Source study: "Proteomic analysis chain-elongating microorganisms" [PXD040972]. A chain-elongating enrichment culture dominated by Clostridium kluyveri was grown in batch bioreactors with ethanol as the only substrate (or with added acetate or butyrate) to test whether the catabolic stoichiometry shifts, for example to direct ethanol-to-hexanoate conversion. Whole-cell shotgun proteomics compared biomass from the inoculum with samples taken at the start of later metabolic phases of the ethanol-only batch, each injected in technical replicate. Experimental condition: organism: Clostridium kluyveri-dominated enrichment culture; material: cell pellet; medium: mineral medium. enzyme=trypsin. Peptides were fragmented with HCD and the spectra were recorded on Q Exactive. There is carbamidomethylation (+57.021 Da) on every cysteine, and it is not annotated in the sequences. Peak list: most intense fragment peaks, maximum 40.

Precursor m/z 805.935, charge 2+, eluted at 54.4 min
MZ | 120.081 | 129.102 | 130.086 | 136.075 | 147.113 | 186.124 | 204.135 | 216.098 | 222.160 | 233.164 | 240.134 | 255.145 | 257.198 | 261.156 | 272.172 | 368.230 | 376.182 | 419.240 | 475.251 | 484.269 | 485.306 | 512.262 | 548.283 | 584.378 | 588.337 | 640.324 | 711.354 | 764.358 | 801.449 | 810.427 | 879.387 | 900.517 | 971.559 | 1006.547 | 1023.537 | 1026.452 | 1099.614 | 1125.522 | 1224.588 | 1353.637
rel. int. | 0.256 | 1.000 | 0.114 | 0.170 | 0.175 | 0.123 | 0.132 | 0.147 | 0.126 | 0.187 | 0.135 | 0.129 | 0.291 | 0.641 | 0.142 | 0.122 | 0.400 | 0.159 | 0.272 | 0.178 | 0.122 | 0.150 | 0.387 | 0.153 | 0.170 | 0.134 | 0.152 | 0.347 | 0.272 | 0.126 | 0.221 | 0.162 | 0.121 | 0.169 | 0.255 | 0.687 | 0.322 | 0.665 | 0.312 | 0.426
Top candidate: FIGGHGAAVGGVIVDGGK
Confidence: 99%
Other possibilities: none found
Molecular formula: C72H115N21O21; Explained intensity: 52%; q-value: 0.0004; Precursor neutral mass: 1609.855 Da
Peaks accounted for: y1-18 at 129.102, b2 at 261.156, y4 at 376.182, y13 at 1099.614, y5 at 475.251, y9 at 801.449, immonium F at 120.081, b12 at 1023.537, a2 at 233.164, a5 at 484.269, y1 at 147.113, y6 at 588.337, y10 at 900.517, b8 at 711.354, b5 at 512.262, b7 at 640.324, y2 at 204.135, b9 at 810.427, y2-18 at 186.124, y11 at 971.559, y1-17 at 130.086